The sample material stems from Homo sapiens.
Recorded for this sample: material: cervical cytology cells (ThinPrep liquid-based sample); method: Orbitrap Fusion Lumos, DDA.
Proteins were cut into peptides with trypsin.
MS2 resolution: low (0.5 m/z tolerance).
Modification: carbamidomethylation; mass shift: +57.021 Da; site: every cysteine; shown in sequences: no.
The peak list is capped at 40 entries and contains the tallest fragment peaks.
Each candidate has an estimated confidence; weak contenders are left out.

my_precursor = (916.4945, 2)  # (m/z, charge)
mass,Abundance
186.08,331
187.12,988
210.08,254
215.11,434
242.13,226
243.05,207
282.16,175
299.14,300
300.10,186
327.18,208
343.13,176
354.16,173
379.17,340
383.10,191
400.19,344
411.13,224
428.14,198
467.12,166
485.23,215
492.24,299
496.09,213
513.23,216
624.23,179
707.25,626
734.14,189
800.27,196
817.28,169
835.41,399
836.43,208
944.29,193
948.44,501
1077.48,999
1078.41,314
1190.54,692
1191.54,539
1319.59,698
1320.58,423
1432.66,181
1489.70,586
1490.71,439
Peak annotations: no ion series assigned
Call: no reliable match